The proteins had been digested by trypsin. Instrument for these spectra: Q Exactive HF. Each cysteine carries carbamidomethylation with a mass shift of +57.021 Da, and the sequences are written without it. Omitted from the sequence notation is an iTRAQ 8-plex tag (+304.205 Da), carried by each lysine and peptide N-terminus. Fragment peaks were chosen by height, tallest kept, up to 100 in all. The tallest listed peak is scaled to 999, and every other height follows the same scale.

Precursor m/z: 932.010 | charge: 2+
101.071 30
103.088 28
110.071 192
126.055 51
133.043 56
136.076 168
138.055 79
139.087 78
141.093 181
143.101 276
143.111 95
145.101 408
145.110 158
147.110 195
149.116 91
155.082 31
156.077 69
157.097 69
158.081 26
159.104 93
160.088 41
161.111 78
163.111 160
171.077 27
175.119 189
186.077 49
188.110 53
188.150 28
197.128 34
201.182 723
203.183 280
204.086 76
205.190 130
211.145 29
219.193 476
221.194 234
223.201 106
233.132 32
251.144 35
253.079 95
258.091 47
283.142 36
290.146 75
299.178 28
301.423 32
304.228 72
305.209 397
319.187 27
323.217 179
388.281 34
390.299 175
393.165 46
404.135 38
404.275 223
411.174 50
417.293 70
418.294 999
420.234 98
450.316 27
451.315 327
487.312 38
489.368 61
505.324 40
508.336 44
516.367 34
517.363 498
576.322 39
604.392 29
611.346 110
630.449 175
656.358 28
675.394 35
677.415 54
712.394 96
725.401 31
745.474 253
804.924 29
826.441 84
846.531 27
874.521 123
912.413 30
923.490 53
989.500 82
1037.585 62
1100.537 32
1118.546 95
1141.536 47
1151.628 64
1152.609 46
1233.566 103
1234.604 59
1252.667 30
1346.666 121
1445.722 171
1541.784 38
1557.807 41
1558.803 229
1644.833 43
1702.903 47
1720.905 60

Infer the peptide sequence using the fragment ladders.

Neutral precursor mass: 1862.005 Da, from m/z 932.010 at charge 2+.

From a start of water plus a proton (19.018), the y ions read from the C-terminal end:
y1 451.315: +432.297 = K(+304.21)
y2 611.346: +160.031 = C(+57.02)
y3 712.394: +101.048 = T
y4 826.441: +114.047 = N
y5 989.500: +163.059 = Y
y6 1118.546: +129.046 = E
y7 1233.566: +115.020 = D
y8 1346.666: +113.100 = L/I
y9 1445.722: +99.056 = V
Gap from the last y ion to MH+: 417.29 = L/I with the terminal +304.21

b series read N-terminus first; origin at a proton (1.007):
b1 418.294: +417.287 = L/I with the terminal +304.21
b2 517.363: +99.069 = V
b3 630.449: +113.086 = L/I
b4 745.474: +115.025 = D
b5 874.521: +129.047 = E
b6 1037.585: +163.064 = Y
b7 1151.628: +114.043 = N
b8 1252.667: +101.039 = T
End of the b ladder to MH+ - H2O: 592.34 = a mass that would fit C(+57.02) + K(+304.21)

The peptide in the match is IVIDEYNTCK, at 1862.007 Da by calculation. The ladders do not distinguish L from I.

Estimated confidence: very high, 99%
Identified fragments: y1 (451.315), y2 (611.346), y3 (712.394), y4 (826.441), y5 (989.500), y6 (1118.546), y7 (1233.566), y8 (1346.666), y9 (1445.722), b1 (418.294), b2 (517.363), b3 (630.449), b4 (745.474), b5 (874.521), b6 (1037.585), b7 (1151.628), b8 (1252.667), y6-H2O (1100.537), a1 (390.299), a2 (489.368), parent-NH3²⁺ (923.490), C(cam) immonium (133.043), Y immonium (136.076)